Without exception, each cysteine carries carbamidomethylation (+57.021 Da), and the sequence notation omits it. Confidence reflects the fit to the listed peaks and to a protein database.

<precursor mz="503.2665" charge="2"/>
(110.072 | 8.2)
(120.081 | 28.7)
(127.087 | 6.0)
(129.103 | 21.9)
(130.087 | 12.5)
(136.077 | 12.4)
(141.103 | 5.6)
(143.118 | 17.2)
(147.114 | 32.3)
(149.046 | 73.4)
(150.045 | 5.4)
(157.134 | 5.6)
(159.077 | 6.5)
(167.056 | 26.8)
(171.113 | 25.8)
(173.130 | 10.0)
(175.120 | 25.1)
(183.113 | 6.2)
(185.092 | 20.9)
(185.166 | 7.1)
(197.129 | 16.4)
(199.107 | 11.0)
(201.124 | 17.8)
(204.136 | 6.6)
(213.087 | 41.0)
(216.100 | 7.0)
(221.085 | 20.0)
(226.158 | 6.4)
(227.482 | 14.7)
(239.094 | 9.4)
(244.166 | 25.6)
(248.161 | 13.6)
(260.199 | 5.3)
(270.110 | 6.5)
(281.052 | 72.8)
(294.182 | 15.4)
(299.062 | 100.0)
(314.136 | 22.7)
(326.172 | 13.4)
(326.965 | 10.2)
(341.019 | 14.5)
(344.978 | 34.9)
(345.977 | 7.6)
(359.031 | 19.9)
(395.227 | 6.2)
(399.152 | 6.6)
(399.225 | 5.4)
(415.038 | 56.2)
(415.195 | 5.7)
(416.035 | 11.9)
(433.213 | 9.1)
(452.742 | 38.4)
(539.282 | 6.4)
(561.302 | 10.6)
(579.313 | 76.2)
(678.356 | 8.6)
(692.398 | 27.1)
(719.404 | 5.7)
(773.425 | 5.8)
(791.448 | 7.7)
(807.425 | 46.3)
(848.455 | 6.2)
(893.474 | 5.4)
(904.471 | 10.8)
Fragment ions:
y1: 147.114
y2: 248.161
y3: 395.227
y5: 579.313
y6: 692.398
y7: 807.425
y8: 904.471
y8^2: 452.742
b2: 199.107
b3: 314.136
y1-18: 129.103
y1-17: 130.087
y5-18: 561.302
a2: 171.113
int(PDL): 326.172
imm(F): 120.081
Candidate: TPDLPSFTK [0.99]
Mods: none
Chemical formula: C46H72N10O15
Theoretical neutral mass: 1004.5179 Da
Share of listed intensity explained: 32%
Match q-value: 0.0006
Residues the ladder does not order: P5-S6

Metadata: The digest was prepared with trypsin. Recorded with HCD fragmentation (instrument: Q Exactive HF).